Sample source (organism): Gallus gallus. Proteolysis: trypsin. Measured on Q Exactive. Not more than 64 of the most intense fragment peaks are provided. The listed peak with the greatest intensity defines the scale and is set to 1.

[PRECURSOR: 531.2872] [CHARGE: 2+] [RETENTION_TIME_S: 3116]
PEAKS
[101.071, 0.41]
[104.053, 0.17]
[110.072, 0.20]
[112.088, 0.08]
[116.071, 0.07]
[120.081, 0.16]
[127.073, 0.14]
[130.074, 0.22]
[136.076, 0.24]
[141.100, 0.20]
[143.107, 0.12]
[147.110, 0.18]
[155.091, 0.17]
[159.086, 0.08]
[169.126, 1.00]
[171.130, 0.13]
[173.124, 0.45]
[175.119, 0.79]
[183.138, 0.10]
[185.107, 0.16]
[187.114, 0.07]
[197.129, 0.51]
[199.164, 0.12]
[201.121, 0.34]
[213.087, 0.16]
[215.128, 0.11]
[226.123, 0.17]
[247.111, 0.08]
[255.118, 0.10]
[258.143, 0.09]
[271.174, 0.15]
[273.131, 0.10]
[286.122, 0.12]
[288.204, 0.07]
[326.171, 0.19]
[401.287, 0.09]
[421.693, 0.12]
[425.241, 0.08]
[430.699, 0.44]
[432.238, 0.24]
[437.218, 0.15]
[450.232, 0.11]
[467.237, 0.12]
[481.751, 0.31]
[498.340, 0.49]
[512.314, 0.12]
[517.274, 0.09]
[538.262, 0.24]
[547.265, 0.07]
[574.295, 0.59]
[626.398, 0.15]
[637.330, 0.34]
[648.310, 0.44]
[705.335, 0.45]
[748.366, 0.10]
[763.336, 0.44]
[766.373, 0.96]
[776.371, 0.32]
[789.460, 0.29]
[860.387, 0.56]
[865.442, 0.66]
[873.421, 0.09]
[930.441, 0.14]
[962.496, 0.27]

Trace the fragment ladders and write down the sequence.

The precursor ion (m/z 531.2872, charge 2+) has a neutral mass of 1060.560 Da.

Here is the y series, read from the C-terminus and starting from water plus a proton (19.018):
y1 175.119: +156.101 = R
y 538.262: +363.143 = an unresolved gap
y 637.330: +99.068 = V
y 766.373: +129.043 = E
y 865.442: +99.069 = V
y 962.496: +97.054 = P
Step from the last y ion to MH+: 99.07 = V

Stepping through the b ions from the N-terminus, beginning from a proton (1.007):
b2 197.129: +196.122 = a gap (could be P + V, in either order)
b4 425.241: +228.112 = a gap (could be D + L/I, or E + V, or M + P, in either order)

From these steps alone: VPVEV[363.143 Da]R.

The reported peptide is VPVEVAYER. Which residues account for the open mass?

363.143: AYE, 363.143 by calculation
The whole peptide comes to 1060.555 Da, against 1060.560 measured.

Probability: 99%
What each peak is: 175.12 (y1), 538.26 (y4), 637.33 (y5), 766.37 (y6), 865.44 (y7), 962.50 (y8), 481.75 (y8(2+)), 197.13 (b2), 425.24 (b4), 748.37 (y6-18), 326.17 (int(PVE)), 112.09 (immonium R-17), 136.08 (immonium Y)
Probable second peptide in the scan: VTPDTDWAR [z=2] - 201.12 (b2), 432.24 (y3), 547.27 (y4), 648.31 (y5), 763.34 (y6), 860.39 (y7)